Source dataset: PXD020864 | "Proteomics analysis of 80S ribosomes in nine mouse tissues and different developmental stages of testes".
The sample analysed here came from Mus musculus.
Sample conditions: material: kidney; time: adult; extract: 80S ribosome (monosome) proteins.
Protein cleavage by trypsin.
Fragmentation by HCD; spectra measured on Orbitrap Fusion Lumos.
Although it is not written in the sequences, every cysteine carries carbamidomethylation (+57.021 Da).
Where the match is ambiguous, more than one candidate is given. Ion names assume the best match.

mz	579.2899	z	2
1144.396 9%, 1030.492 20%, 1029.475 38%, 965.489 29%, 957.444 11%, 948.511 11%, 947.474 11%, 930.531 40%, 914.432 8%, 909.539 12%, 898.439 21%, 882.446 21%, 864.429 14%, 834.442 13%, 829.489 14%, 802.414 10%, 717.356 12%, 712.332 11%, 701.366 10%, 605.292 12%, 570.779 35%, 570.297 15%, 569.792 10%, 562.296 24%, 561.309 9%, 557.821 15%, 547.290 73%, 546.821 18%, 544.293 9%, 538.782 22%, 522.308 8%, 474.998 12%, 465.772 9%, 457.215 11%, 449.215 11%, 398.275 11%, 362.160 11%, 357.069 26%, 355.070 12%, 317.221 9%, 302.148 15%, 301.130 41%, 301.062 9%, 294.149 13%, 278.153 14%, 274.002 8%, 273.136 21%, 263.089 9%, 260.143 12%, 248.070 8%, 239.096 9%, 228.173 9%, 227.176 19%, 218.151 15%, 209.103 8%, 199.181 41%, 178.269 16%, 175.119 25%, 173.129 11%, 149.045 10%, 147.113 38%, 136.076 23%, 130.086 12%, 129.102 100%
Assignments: 129.102 [y(1)-H2O]; 547.290 [p-CH4SO^2+]; 147.113 [y(1)]; 1029.475 [y(8)]; 570.779 [p-NH3^2+]; 136.076 [immonium Y]; 898.439 [y(7)]; 570.297 [y(4)]; 864.429 [b(7)]; 294.149 [y(2)]; 834.442 [y(7)-CH4SO]; 260.143 [b(2)]; 130.086 [y(1)-NH3]; 457.215 [y(3)]; 701.366 [b(6)]
Plausible peptides: {"KMAQELYM(+15.99)K": "99%"}
Modified residues: oxidation on M8 | Chemical formula: C50H84N12O15S2 | Precursor error: +2.8 ppm | Species: Mus musculus | Measured neutral mass: 1156.565 Da | Residues the ladder does not order: A3-E5